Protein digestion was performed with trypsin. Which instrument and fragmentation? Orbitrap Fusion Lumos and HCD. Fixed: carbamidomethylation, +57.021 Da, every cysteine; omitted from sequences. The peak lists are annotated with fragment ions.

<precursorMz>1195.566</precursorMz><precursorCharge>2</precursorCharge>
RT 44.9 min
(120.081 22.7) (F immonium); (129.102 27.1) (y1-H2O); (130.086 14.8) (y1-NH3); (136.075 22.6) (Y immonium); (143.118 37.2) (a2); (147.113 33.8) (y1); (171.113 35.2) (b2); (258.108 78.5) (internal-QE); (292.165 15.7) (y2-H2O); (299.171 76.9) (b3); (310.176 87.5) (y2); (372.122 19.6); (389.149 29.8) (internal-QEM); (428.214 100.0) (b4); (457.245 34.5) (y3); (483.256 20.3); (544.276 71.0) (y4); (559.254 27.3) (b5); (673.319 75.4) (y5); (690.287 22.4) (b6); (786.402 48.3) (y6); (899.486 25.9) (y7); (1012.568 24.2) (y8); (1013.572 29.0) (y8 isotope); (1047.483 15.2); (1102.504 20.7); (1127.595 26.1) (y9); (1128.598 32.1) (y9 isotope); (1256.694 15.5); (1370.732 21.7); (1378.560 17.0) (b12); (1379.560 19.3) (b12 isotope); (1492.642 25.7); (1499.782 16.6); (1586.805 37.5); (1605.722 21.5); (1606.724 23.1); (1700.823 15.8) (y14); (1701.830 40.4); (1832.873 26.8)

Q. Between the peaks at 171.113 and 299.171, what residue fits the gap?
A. The step is 128.058; glutamine (Q) has residue mass 128.059 and matches it.

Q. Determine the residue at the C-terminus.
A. K (lysine).

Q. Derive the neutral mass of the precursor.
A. 2389.117 Da; that is (m/z − 1.00728) times 2.

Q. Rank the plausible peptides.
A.
* AVQEMMDSENKDLLIESFYK (very strong, 99%)

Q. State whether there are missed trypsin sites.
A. No cut occurred after K11, so the count is 1.

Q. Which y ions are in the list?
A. y1, y2, y3, y4, y5, y6, y7, y8, y9 and y14.

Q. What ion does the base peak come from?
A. Ion b4 is the peak at m/z 428.214: the first 4 residues (AVQE), charge 1+.

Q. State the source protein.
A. Phosphoglucomutase (PIOMA14_II_0795, A0A0S3UPC1), residues 68 to 87 (shared; other genes: 9).